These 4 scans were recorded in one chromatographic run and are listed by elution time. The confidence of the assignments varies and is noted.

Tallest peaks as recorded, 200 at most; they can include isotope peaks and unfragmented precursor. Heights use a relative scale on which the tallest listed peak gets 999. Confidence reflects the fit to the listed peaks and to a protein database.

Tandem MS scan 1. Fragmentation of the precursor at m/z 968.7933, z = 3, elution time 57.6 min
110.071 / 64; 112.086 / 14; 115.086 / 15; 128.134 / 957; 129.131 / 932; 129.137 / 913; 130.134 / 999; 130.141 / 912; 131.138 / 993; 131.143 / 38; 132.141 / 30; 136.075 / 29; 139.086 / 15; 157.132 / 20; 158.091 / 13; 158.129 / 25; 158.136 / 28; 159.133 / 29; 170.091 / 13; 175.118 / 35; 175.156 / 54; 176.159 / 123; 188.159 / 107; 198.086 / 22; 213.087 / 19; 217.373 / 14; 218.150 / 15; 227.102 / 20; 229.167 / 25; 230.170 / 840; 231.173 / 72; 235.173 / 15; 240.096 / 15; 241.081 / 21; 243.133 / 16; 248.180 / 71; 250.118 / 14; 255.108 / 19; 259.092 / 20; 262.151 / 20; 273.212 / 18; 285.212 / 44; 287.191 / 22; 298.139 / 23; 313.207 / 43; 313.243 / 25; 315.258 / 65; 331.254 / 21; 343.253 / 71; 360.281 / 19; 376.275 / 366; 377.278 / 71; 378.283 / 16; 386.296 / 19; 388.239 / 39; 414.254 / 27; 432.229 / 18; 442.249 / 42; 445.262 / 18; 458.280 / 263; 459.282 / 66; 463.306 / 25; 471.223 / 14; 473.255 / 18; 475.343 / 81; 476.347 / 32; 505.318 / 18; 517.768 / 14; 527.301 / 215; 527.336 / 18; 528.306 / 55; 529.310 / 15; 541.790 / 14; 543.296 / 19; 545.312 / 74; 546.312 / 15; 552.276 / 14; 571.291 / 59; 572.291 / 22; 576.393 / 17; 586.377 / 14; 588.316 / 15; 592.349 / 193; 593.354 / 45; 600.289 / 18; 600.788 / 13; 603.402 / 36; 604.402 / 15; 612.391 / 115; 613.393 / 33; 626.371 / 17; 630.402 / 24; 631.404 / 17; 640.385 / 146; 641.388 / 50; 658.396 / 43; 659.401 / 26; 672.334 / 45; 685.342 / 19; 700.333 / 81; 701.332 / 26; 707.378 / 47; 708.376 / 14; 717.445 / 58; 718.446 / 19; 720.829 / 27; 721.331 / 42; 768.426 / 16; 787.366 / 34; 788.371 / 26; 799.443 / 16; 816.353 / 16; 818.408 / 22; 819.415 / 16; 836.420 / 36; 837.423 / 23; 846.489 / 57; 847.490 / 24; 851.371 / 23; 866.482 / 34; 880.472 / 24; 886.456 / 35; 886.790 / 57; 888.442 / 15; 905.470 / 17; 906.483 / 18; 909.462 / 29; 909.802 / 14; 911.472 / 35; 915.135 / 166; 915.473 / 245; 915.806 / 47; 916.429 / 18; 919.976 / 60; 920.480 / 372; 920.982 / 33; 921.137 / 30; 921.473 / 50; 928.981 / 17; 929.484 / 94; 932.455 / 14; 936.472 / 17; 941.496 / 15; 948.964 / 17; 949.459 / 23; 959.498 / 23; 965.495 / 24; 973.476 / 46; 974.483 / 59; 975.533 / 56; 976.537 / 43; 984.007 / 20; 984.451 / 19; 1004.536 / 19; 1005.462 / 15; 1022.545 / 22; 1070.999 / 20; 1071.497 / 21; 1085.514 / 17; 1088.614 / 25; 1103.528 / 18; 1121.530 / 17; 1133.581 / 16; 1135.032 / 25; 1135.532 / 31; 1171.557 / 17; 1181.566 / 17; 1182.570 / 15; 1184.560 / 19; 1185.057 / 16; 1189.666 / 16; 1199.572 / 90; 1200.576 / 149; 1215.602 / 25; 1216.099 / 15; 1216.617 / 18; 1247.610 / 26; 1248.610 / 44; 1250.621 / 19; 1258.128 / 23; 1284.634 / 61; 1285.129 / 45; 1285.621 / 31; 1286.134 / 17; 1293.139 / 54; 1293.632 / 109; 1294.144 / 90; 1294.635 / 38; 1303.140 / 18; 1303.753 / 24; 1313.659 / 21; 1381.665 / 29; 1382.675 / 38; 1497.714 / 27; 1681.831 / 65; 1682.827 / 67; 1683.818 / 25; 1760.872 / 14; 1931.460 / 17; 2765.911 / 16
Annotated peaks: 376.275 -> y_1 +K[TMT6plex], 475.343 -> y_2 +V, 603.402 -> y_3 +Q, 717.445 -> y_4 +N, 846.489 -> y_5 +E, 975.533 -> y_6 +E, 1088.614 -> y_7 +L, 851.371 -> b_5, 586.377 -> y_3-17, 818.408 -> y_11-18(2+), 1215.602 -> y_19-98(2+), 442.249 -> b_2-64, 571.291 -> b_3-64, 700.333 -> b_4-64, 787.366 -> b_5-64, 916.429 -> b_14-98(2+), 112.086 -> imm R-17, 230.170 -> tag ion, 128.134 -> reporter, 129.131 -> reporter, 129.137 -> reporter, 130.134 -> reporter, 130.141 -> reporter, 131.138 -> reporter, 131.143 -> reporter, 132.141 -> reporter+i, 231.173 -> tag ion+i, 377.278 -> y_1+i, 378.283 -> y_1+2i, 476.347 -> y_2+i, 572.291 -> b_3-64+i, 604.402 -> y_3+i, 701.332 -> b_4-64+i, 718.446 -> y_4+i, 788.371 -> b_5-64+i, 847.490 -> y_5+i, 976.537 -> y_6+i, 1216.099 -> y_19-98(2+)+i
Rank 1: [TMT6plex]-M[Oxidation]EEESQSQGRDLT[Phospho]LEENQVK[TMT6plex]
Match confidence: toss-up, 55%
Competing matches: [TMT6plex]-M[Oxidation]EEESQS[Phospho]QGRDLTLEENQVK[TMT6plex] (long shot, 25%); [TMT6plex]-M[Oxidation]EEES[Phospho]QSQGRDLTLEENQVK[TMT6plex] (long shot, 5%)
The site of the modification is ambiguous.
Source protein: Structural maintenance of chromosomes protein 1A (SMC1A, Q14683) | Organism: Homo sapiens

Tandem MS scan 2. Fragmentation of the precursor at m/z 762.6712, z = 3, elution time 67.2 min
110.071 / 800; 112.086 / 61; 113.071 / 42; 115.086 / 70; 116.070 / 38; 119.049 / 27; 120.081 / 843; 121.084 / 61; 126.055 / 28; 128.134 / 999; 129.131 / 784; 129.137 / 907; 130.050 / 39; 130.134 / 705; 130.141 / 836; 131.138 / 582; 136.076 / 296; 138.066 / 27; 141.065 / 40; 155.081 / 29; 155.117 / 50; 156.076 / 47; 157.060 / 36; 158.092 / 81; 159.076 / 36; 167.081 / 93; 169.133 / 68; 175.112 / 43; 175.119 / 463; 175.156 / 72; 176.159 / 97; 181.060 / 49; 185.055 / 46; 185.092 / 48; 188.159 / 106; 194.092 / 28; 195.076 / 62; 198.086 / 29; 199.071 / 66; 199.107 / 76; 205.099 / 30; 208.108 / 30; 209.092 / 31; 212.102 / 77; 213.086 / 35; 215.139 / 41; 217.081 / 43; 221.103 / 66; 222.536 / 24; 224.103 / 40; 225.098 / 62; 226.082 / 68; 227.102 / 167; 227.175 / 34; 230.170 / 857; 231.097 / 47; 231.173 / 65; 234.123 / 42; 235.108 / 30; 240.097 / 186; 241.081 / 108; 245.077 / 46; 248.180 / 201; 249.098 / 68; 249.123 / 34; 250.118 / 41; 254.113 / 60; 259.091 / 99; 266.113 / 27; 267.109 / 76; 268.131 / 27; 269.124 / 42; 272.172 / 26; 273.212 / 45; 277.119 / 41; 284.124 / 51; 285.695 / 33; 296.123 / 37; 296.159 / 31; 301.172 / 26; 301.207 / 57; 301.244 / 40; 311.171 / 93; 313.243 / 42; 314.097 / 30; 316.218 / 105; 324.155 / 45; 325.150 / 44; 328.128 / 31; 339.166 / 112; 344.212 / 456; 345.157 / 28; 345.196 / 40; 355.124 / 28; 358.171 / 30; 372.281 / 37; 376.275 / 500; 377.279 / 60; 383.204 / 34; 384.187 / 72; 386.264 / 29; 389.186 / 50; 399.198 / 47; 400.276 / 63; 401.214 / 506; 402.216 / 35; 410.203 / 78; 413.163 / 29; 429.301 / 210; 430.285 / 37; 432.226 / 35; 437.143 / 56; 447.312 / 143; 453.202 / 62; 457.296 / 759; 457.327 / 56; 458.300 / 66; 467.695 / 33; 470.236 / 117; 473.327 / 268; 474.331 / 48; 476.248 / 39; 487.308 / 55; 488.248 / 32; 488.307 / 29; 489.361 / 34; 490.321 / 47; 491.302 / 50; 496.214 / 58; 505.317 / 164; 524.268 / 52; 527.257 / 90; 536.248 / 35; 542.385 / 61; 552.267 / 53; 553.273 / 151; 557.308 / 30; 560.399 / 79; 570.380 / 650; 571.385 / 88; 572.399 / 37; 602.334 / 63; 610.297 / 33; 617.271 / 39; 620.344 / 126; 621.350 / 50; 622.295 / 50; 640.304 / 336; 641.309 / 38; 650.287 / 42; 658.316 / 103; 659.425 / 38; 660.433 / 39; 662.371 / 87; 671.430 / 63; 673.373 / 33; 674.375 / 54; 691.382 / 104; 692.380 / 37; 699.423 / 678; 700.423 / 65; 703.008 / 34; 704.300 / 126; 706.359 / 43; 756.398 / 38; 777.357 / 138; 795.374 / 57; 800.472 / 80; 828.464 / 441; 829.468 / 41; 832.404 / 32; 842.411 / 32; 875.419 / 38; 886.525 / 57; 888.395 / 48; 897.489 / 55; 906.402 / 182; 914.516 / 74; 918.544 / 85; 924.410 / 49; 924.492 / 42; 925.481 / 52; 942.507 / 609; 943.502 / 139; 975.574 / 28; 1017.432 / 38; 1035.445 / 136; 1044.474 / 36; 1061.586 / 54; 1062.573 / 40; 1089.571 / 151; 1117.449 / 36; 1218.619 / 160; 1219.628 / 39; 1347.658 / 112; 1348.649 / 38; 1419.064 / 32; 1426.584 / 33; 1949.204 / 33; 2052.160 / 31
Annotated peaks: 175.119 -> y_1 +R, 401.214 -> y_3 +PE, 344.212 -> b_1 +[TMT6plex]-N, 457.296 -> b_2 +L, 570.380 -> b_3 +L, 699.423 -> b_4 +E, 828.464 -> b_5 +E, 942.507 -> b_6 +N, 1089.571 -> b_7 +F, 1218.619 -> b_8 +E, 1347.658 -> b_9 +E, 158.092 -> y_1-17, 383.204 -> y_3-18, 384.187 -> y_3-17, 470.236 -> y_4-98, 617.271 -> y_5-98, 704.300 -> y_6-98, 924.492 -> b_6-18, 925.481 -> b_6-17, 316.218 -> a_1, 429.301 -> a_2, 542.385 -> a_3, 671.430 -> a_4, 800.472 -> a_5, 914.516 -> a_6, 1061.586 -> a_7, 199.107 -> int PE-28, 209.092 -> int PE-18, 225.098 -> int HS, 227.102 -> int PE, 227.175 -> int LL, 231.097 -> int EE-28, 241.081 -> int EE-18, 249.098 -> int EH-18, 249.123 -> int FE-28, 259.091 -> int EE, 267.109 -> int EH, 277.119 -> int FE, 110.071 -> imm H, 112.086 -> imm R-17, 120.081 -> imm F, 230.170 -> tag ion, 128.134 -> reporter, 129.131 -> reporter, 129.137 -> reporter, 130.134 -> reporter, 130.141 -> reporter, 131.138 -> reporter, 121.084 -> imm F+i, 231.173 -> tag ion+i, 402.216 -> y_3+i, 458.300 -> b_2+i, 571.385 -> b_3+i, 700.423 -> b_4+i, 829.468 -> b_5+i, 943.502 -> b_6+i, 1219.628 -> b_8+i
Rank 1: [TMT6plex]-NLLEENFEEHSM[Oxidation]S[Phospho]PER
Match confidence: very likely, 95%
Competing matches: none
Formula: C90[13C]4H146N24[15N]O37PS | Source protein: Breast cancer type 1 susceptibility protein (BRCA1, P38398) | Organism: Homo sapiens | Order taken from the database: H10-S13, P14-E15

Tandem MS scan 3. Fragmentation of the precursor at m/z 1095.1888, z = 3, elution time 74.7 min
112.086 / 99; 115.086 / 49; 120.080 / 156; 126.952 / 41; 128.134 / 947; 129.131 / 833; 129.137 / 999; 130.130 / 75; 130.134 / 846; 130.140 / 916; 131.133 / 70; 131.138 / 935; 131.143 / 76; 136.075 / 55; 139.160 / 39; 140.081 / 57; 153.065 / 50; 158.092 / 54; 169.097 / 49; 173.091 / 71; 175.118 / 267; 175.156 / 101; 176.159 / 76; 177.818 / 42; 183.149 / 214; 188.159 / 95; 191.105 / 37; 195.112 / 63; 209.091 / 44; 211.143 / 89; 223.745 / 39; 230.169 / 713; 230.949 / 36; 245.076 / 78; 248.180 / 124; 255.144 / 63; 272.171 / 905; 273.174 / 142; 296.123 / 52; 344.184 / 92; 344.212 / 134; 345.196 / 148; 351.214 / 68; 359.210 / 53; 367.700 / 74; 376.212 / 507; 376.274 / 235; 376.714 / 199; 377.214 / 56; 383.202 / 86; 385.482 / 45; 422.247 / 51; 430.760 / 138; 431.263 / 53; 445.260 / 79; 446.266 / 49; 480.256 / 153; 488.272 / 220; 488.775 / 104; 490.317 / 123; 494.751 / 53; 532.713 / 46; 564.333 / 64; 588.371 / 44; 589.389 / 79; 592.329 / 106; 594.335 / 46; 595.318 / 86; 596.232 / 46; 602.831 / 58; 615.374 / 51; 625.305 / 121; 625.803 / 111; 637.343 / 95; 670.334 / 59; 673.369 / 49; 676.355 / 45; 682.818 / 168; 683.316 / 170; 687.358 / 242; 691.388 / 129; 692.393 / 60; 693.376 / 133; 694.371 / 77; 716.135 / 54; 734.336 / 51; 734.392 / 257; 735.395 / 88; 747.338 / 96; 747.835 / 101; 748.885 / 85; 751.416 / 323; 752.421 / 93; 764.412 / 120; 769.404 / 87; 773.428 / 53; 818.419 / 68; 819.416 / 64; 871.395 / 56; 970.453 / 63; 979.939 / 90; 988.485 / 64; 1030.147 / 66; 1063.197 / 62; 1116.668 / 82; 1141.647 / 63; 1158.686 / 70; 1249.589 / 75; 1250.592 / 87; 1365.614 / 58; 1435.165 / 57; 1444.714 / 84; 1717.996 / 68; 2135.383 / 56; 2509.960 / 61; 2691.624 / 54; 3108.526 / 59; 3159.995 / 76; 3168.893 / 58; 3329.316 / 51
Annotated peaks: 175.118 -> y_1 +R, 272.171 -> y_2 +P, 751.416 -> y_6, 376.212 -> y_6(2+), 687.358 -> b_4, 344.184 -> b_4(2+), 1249.589 -> b_9, 625.305 -> b_9(2+), 682.818 -> b_10(2+) +D, 747.338 -> b_11(2+) +E, 871.395 -> b_13(2+) +FT, 158.092 -> y_1-17, 255.144 -> y_2-17, 383.202 -> y_3-18, 637.343 -> y_5-17, 734.392 -> y_6-17, 367.700 -> y_6-17(2+), 773.428 -> y_14-98(2+), 670.334 -> b_4-17, 769.404 -> b_5-17, 351.214 -> int PPR, 480.256 -> int PPRE, 112.086 -> imm R-17, 120.080 -> imm F, 230.169 -> tag ion, 128.134 -> reporter, 129.131 -> reporter, 129.137 -> reporter, 130.130 -> reporter, 130.134 -> reporter, 130.140 -> reporter, 131.133 -> reporter, 131.138 -> reporter, 131.143 -> reporter, 273.174 -> y_2+i, 376.714 -> y_6(2+)+i, 377.214 -> y_6(2+)+2i, 625.803 -> b_9(2+)+i, 683.316 -> b_10(2+)+i, 735.395 -> y_6-17+i, 747.835 -> b_11(2+)+i, 752.421 -> y_6+i, 1250.592 -> b_9+i
Rank 1: [TMT6plex]-GREDVSNFDDEFTSEAPILT[Phospho]PPREPR
Match confidence: very likely, 85%
Competing matches: none
Formula: C136[13C]4H217N37[15N]O51P | Source protein: Serine/threonine-protein kinase N2 (PKN2, Q16513) | Organism: Homo sapiens | Order taken from the database: G1-D4, V5-D9, F12-T13, S14-T20, P21-E24

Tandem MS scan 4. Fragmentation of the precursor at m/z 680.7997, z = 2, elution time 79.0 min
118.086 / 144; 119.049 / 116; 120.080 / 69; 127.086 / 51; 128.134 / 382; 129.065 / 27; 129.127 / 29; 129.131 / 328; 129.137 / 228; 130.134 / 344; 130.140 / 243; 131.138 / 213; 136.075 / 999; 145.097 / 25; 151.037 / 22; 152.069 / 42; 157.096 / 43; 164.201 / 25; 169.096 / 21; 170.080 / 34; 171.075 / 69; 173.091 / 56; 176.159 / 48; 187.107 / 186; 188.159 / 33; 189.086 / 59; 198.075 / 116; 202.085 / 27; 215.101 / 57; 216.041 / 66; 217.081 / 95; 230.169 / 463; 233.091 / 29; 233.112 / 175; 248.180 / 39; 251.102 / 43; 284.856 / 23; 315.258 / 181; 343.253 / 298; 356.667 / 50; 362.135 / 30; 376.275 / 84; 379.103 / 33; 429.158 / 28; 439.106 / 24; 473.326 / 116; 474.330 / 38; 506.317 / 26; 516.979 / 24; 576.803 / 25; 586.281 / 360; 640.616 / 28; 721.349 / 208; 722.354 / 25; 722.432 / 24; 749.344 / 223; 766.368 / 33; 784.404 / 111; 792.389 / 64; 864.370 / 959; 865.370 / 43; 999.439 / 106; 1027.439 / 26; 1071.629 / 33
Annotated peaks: 118.086 -> y_1 +V, 233.112 -> y_2 +D, 343.253 -> b_1 +[TMT6plex]-I, 586.281 -> b_2 +Y[Phospho], 749.344 -> b_3 +Y, 864.370 -> b_4 +D, 1027.439 -> b_5 +Y, 215.101 -> y_2-18, 315.258 -> a_1, 721.349 -> a_3, 999.439 -> a_5, 189.086 -> int TD-28, 217.081 -> int TD, 136.075 -> imm Y, 216.041 -> imm Y(ph), 230.169 -> tag ion, 128.134 -> reporter, 129.127 -> reporter, 129.131 -> reporter, 129.137 -> reporter, 130.134 -> reporter, 130.140 -> reporter, 131.138 -> reporter, 722.354 -> a_3+i, 865.370 -> b_4+i
Rank 1: [TMT6plex]-IY[Phospho]YDYTDV
Match confidence: likely, 75%
Competing matches: [TMT6plex]-IYY[Phospho]DYTDV (long shot, 25%)
The site of the modification is ambiguous.
Source protein: G-protein coupled receptor 87 (GPR87, Q9BY21) | Organism: Homo sapiens

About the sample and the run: Sample species: Homo sapiens. Four biliary tract cancer cell lines were treated with the LAT1-specific inhibitor JPH203 to examine changes in protein expression and phosphorylation signalling. Treated and control samples of each cell line were labelled with tandem mass tags and analysed as whole proteome and as IMAC-enriched phosphoproteome, each labelled set split into several fractions. Conditions of this sample: strain: KKU-213; material: biliary tract cancer cells; extract: IMAC phosphopeptide enrichment. Proteolysis was carried out with trypsin. These spectra were measured on Q Exactive.